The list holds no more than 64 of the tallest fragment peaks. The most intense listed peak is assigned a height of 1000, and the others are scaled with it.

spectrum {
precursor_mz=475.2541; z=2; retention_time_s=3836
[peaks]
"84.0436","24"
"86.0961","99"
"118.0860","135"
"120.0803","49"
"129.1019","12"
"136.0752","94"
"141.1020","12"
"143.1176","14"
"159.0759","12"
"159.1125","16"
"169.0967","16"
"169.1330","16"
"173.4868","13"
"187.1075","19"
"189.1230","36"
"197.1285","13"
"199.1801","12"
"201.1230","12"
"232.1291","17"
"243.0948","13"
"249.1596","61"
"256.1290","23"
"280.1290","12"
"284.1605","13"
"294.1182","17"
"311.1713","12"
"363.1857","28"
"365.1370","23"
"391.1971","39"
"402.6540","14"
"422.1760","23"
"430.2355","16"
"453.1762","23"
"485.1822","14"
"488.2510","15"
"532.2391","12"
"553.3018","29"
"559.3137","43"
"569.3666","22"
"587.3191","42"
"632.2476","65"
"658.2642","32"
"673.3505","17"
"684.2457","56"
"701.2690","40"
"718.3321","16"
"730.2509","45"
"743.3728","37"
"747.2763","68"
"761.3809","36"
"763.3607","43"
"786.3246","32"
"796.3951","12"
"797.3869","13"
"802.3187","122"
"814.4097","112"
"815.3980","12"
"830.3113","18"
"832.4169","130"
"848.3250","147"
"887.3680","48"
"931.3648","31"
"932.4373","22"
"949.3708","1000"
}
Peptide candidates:
  YINPVSSAV 0.99
Formula: C43H68N10O14; Calculated mass: 948.4916 Da; Explained intensity: 29%; Bonds covered: 6 of 8; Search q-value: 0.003; Source protein: Dual E2 ubiquitin-conjugating enzyme/E3 ubiquitin-protein ligase BIRC6 (BIRC6, Q9NR09); Position in protein: 4330-4338; Neutral mass: 948.494 Da; Order not fixed by the main ion series: Y1-I2
Peak identities: immonium L/I (86.0961), y1 (118.0860), immonium Y (136.0752), y2 (189.1230), a2 (249.1596), PVS internal (284.1605), NPV internal (311.1713), y4 (363.1857), b3 (391.1971), b4 (488.2510), y6 (559.3137), b5 (587.3191), y7 (673.3505), b7-H2O (743.3728), b7 (761.3809), b8-H2O (814.4097), b8-NH3 (815.3980), b8 (832.4169)

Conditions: The sample is from Homo sapiens. Conditions of this sample: run type: fraction series; strain: SK-N-MC expressing HLA-A*02:01; material: cells; health: Ewing sarcoma; treatment: untreated; extract: HLA class I peptides (bb7.2 immunoprecipitation); fraction: 7. No protease digestion was performed before the peptides were measured. Data acquired on Orbitrap Fusion.